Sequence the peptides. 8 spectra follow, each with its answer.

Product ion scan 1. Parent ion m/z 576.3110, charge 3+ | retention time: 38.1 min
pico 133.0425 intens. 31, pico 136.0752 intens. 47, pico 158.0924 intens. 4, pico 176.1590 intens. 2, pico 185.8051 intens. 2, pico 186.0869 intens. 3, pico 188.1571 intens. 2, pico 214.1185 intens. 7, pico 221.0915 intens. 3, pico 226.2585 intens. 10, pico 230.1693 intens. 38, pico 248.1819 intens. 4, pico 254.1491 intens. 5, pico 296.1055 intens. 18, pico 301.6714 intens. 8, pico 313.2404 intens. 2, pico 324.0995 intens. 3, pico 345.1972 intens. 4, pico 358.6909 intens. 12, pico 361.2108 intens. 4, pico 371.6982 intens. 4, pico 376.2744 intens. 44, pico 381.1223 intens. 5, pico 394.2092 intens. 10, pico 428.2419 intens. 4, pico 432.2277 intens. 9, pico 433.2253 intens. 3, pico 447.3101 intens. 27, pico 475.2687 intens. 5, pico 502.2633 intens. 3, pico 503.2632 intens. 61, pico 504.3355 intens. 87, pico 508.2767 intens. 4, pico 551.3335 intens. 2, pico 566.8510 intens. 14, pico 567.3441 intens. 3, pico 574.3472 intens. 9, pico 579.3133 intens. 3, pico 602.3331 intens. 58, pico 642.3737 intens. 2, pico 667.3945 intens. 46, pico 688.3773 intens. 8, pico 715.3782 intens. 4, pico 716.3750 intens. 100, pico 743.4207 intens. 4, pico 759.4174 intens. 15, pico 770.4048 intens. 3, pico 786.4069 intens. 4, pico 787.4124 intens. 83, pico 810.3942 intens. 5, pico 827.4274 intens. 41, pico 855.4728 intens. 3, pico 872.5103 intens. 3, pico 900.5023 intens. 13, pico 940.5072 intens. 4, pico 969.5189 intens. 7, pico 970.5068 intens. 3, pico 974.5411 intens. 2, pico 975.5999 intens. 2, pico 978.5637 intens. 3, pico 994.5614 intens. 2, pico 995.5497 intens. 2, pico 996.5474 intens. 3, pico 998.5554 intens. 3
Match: [+229.1629]-DSAVNAIC[+57.0215]YGAK[+229.1629]
Reliability: high
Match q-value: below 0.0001; Order taken from the database: none
Ions assigned:
133.04 → imm. C(cam)
136.08 → imm. Y
158.09 → NA-CO internal
186.09 → NA internal
214.12 → VN internal
221.09 → YG internal
230.17 → cleaved tag
296.11 → C[+57.0215]Y-CO internal
324.10 → C[+57.0215]Y internal
345.20 → b1+
376.27 → y1+
381.12 → C[+57.0215]YG internal
432.23 → b2+
447.31 → y2+
475.27 → a3+
503.26 → b3+
504.34 → y3+
602.33 → b4+
667.39 → y4+
688.38 → a5+
716.38 → b5+
759.42 → a6+
787.41 → b6+
810.39 → y5-NH3+
827.43 → y5+
900.50 → b7+
940.51 → y6+

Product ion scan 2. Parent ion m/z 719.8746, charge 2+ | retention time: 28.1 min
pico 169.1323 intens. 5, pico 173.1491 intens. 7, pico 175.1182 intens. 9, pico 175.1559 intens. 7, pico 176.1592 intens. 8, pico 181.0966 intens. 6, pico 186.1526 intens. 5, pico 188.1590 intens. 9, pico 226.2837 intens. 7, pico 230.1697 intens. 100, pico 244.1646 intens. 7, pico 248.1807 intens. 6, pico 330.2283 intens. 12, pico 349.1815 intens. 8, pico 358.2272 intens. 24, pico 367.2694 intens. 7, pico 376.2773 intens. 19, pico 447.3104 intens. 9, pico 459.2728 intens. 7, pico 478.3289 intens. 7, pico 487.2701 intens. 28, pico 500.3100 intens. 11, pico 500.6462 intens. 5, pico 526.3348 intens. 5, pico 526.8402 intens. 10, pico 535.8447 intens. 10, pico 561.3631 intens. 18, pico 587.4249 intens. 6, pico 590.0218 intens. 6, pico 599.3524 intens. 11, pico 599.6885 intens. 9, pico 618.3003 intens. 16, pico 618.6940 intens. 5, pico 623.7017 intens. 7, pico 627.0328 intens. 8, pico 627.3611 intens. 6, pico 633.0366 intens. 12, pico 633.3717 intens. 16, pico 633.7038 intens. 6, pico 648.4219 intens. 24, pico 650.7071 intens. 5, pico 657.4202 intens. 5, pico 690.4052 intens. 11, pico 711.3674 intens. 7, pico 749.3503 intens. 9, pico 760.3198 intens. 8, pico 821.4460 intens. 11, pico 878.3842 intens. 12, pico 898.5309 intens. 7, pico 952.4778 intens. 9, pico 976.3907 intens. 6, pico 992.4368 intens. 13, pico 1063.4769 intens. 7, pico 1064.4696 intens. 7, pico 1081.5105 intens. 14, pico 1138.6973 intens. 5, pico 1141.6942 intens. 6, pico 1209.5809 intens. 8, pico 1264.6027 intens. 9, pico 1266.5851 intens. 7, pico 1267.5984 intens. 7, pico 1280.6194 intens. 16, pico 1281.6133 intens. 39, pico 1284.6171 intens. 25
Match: [+229.1629]-QEMMENAK[+229.1629]
Reliability: high
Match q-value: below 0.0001; Order taken from the database: none
Ions assigned:
230.17 → cleaved tag
330.23 → a1+
358.23 → b1+
376.28 → y1+
447.31 → y2+
459.27 → a2+
487.27 → b2+
561.36 → y3+
618.30 → b3+
690.41 → y4+
711.37 → parent-NH3++
749.35 → b4+
821.45 → y5+
878.38 → b5+
952.48 → y6+
992.44 → b6+
1063.48 → b7+
1081.51 → y7+

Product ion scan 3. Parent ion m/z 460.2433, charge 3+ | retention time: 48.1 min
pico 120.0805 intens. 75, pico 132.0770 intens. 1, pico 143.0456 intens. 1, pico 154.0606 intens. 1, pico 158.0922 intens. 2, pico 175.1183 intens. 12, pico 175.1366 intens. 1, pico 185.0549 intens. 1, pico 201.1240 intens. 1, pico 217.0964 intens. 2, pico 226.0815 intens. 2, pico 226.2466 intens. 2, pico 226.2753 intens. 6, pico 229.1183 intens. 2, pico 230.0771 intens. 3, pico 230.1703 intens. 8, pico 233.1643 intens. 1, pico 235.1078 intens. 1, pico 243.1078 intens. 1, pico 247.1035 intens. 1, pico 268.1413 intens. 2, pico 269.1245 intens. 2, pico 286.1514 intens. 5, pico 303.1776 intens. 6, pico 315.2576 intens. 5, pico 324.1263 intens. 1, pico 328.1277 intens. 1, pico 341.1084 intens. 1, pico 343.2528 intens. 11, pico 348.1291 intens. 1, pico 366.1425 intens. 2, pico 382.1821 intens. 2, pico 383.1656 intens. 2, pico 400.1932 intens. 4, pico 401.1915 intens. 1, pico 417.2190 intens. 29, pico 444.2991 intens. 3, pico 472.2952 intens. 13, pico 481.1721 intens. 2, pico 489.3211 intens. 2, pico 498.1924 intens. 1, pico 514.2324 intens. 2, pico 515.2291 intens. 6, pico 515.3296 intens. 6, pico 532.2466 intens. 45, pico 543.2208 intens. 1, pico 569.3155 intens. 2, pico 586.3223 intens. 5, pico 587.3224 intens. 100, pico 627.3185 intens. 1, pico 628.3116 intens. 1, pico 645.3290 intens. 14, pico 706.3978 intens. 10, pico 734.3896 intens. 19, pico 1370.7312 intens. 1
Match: [+229.1629]-LEDFLDNQR
Reliability: high
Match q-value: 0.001; Order taken from the database: none
Ions assigned:
120.08 → imm. F
158.09 → y1-NH3+
175.12 → y1+
201.12 → LD-CO internal
229.12 → LD internal
230.08 → DN internal
230.17 → cleaved tag
243.11 → NQ internal
286.15 → y2-NH3+
303.18 → y2+
315.26 → a1+
343.25 → b1+
400.19 → y3-NH3+
417.22 → y3+
444.30 → a2+
472.30 → b2+
514.23 → y4-H2O+
532.25 → y4+
569.32 → b3-H2O+
587.32 → b3+
627.32 → y5-H2O+
645.33 → y5+
706.40 → a4+
734.39 → b4+

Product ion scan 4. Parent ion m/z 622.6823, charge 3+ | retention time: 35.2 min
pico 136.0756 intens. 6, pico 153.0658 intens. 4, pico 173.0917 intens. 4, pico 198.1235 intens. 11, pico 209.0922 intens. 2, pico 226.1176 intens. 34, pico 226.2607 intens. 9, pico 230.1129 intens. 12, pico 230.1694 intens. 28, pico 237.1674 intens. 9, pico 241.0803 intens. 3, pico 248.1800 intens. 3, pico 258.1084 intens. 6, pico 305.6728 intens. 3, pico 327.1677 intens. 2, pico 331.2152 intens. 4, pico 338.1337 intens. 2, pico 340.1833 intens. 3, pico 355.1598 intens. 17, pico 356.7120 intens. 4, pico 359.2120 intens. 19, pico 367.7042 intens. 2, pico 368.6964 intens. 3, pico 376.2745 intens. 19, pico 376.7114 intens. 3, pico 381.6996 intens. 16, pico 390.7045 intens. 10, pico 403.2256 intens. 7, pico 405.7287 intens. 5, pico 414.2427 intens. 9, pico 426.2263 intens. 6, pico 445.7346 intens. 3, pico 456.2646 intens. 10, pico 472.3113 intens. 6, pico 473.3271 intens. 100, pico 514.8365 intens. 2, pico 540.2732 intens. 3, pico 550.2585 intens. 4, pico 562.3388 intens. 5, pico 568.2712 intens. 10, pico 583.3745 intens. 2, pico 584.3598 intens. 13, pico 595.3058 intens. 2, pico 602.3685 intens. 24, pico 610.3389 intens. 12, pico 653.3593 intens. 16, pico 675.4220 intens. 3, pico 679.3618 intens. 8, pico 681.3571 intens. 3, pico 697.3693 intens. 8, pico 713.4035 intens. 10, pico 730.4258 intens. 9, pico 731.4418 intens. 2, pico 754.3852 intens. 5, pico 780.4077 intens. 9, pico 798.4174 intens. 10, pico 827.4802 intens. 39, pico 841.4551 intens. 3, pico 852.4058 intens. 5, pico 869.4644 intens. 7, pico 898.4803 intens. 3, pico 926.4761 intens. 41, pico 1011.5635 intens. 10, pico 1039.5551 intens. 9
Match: [+229.1629]-EPPGSTAGLPQEPK[+229.1629]
Reliability: high
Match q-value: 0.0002; Order taken from the database: P3-G4, A7-G8
Ions assigned:
173.09 → TA internal
198.12 → PQ-CO internal
226.12 → PQ internal
230.11 → TAG internal
230.17 → cleaved tag
237.17 → y2++
258.11 → QE internal
331.22 → a1+
355.16 → PQE internal
356.71 → y4-H2O++
359.21 → b1+
376.27 → y1+
405.73 → y5-NH3++
414.24 → y5++
456.26 → b2+
473.33 → y2+
584.36 → y3-H2O+
602.37 → y3+
610.34 → b4+
679.36 → b5-H2O+
697.37 → b5+
713.40 → y4-NH3+
730.43 → y4+
780.41 → b6-H2O+
798.42 → b6+
827.48 → y5+
898.48 → a8+
926.48 → b8+
1011.56 → a9+
1039.56 → b9+

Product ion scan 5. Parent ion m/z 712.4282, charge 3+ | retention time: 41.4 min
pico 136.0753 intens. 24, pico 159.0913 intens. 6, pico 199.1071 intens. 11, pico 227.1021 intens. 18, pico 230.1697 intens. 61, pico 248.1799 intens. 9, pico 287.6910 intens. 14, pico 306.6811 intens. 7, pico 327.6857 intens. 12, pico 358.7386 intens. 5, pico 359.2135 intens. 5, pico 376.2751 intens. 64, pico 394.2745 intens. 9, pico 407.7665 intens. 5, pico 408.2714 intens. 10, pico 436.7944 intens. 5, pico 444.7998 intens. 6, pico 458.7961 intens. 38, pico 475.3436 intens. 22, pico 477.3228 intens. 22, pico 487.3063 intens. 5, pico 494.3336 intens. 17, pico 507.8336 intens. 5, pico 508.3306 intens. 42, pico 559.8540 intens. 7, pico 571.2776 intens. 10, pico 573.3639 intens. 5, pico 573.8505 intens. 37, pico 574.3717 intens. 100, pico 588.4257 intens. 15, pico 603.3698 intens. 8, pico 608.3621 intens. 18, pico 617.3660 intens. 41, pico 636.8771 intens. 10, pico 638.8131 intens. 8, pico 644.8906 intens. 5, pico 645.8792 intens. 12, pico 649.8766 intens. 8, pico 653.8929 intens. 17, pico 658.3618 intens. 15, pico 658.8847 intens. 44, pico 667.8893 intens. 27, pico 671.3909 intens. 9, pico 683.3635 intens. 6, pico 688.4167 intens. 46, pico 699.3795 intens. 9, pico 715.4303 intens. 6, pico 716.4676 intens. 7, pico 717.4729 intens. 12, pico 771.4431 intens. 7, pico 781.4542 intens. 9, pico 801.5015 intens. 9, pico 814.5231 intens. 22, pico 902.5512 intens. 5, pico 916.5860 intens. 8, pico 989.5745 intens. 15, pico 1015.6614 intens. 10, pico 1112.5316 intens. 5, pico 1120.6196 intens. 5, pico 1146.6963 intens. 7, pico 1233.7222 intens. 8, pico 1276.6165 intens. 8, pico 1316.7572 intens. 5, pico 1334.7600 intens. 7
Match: [+229.1629]-EK[+229.1629]VTVMSTINPTK[+229.1629]
Reliability: high
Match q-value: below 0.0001; Order taken from the database: none
Ions assigned:
199.11 → PT internal
230.17 → cleaved tag
287.69 → y3++
358.74 → b2++
359.21 → b1+
376.28 → y1+
408.27 → b3++
458.80 → b4++
477.32 → y2+
508.33 → b5++
573.85 → b6++
574.37 → y3+
608.36 → b7-H2O++
617.37 → b7++
658.88 → b8-H2O++
667.89 → b8++
671.39 → y4-NH3+
688.42 → y4+
715.43 → b9-H2O++
716.47 → b2+
781.45 → b10++
801.50 → y5+
902.55 → y6+
916.59 → b4+
989.57 → y7+
1015.66 → b5+
1120.62 → y8+
1146.70 → b6+
1233.72 → b7+
1316.76 → b8-H2O+

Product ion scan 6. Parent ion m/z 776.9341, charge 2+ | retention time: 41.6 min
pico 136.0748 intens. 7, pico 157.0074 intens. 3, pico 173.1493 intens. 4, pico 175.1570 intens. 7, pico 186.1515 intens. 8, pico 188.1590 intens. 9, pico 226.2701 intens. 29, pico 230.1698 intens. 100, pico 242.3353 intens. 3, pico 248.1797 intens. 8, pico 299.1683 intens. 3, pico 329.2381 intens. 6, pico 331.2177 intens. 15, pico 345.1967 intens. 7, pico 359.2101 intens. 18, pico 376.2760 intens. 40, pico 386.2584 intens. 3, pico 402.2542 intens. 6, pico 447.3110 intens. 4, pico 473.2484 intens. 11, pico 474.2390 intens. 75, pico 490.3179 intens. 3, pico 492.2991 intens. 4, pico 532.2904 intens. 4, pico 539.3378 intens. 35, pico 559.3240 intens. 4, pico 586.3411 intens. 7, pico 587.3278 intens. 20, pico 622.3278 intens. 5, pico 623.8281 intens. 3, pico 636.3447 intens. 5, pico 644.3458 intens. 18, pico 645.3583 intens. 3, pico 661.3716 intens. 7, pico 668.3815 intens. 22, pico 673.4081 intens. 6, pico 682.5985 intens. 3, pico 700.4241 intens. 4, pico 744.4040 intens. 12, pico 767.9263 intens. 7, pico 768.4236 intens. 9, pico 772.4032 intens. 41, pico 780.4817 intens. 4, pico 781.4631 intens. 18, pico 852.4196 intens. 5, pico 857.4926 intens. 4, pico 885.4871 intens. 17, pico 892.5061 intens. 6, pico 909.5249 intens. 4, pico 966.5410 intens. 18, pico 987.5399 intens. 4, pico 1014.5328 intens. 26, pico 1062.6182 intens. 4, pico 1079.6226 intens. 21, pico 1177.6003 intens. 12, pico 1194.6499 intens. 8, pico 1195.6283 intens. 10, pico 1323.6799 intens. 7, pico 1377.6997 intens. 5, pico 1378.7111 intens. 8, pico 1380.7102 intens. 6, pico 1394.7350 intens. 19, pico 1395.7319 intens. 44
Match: [+229.1629]-EDLGQLEYK[+229.1629]
Reliability: high
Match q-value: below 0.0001; Order taken from the database: none
Ions assigned:
136.07 → imm. Y
230.17 → cleaved tag
299.17 → LGQ internal
331.22 → a1+
359.21 → b1+
376.28 → y1+
474.24 → b2+
539.34 → y2+
559.32 → a3+
587.33 → b3+
644.35 → b4+
668.38 → y3+
744.40 → a5+
767.93 → parent-H2O++
768.42 → parent-NH3++
772.40 → b5+
781.46 → y4+
857.49 → a6+
885.49 → b6+
892.51 → y5-NH3+
909.52 → y5+
966.54 → y6+
1014.53 → b7+
1079.62 → y7+
1177.60 → b8+
1194.65 → y8+

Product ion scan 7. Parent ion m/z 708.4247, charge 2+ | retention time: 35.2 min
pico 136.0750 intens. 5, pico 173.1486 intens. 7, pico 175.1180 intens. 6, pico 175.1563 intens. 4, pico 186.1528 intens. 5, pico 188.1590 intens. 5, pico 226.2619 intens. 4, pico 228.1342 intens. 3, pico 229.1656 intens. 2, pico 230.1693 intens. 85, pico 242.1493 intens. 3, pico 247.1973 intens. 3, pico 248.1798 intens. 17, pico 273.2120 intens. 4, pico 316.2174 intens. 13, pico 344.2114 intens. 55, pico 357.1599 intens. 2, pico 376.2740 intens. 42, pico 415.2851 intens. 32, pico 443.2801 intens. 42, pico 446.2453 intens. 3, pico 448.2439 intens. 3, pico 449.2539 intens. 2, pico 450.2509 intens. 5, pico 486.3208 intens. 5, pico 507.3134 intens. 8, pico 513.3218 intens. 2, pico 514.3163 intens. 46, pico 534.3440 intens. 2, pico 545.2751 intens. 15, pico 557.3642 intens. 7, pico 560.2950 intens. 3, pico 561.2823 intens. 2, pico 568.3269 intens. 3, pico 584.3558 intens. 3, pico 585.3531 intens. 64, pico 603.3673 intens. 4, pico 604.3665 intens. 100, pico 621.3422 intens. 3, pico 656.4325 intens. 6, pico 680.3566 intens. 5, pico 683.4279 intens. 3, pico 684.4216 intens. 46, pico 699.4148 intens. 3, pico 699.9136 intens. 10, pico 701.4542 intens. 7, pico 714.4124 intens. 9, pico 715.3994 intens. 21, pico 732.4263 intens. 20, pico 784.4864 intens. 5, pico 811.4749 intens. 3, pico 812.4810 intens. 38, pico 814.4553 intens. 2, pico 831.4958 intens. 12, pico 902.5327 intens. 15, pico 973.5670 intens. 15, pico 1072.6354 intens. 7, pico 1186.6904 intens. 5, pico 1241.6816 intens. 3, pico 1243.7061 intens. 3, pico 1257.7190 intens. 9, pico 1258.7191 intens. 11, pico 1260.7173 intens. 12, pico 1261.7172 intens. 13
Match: [+229.1629]-NVAAVQPMK[+229.1629]
Reliability: high
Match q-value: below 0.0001; Order taken from the database: none
Ions assigned:
228.13 → VQ internal
230.17 → cleaved tag
242.15 → VAA internal
316.22 → a1+
344.21 → b1+
357.16 → QPM internal
376.27 → y1+
415.29 → a2+
443.28 → b2+
486.32 → a3+
507.31 → y2+
514.32 → b3+
568.33 → b4-NH3+
585.35 → b4+
604.37 → y3+
684.42 → b5+
699.41 → parent-H2O++
699.91 → parent-NH3++
714.41 → y4-H2O+
715.40 → y4-NH3+
732.43 → y4+
784.49 → a6+
812.48 → b6+
831.50 → y5+
902.53 → y6+
973.57 → y7+
1072.64 → y8+

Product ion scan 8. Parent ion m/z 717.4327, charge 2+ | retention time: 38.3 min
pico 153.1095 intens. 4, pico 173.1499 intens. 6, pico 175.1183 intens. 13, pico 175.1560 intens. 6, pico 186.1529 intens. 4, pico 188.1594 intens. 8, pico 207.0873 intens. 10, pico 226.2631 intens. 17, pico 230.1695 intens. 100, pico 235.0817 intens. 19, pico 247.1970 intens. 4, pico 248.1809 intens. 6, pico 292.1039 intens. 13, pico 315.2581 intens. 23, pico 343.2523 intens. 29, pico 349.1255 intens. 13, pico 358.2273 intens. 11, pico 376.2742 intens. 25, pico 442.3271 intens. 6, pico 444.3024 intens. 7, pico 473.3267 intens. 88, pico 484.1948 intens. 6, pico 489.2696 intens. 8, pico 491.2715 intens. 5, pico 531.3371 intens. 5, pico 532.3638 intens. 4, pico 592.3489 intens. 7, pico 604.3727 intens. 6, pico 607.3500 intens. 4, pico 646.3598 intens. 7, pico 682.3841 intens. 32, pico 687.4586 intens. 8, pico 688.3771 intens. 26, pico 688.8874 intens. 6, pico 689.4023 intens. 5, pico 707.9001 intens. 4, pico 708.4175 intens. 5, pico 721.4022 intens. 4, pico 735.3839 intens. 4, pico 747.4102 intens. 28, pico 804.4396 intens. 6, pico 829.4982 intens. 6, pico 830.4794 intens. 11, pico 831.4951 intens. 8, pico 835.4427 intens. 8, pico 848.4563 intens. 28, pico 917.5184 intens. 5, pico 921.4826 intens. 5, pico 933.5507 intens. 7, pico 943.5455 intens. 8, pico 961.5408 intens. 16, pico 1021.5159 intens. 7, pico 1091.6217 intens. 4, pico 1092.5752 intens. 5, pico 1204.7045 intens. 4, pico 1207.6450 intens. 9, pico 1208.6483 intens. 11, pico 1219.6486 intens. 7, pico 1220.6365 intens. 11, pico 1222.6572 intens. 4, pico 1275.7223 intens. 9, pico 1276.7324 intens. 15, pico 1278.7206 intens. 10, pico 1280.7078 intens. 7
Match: [+229.1629]-LTSTDTIPK[+229.1629]
Reliability: high
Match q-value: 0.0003; Order taken from the database: T4-D5
Ions assigned:
230.17 → cleaved tag
315.26 → a1+
343.25 → b1+
376.27 → y1+
444.30 → b2+
473.33 → y2+
531.34 → b3+
687.46 → y4+
708.42 → parent-H2O++
747.41 → b5+
848.46 → b6+
933.55 → a7+
943.55 → b7-H2O+
961.54 → b7+
1091.62 → y8+

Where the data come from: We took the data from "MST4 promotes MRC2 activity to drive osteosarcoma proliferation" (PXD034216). The material is from Homo sapiens. Sample conditions: strain: SaOS-2; material: osteosarcoma cells; tmt mix: MST4 overexpression and empty vector control, three replicates each. For digestion, trypsin was used. The mass spectrometer used was Orbitrap Fusion, with HCD as the fragmentation method.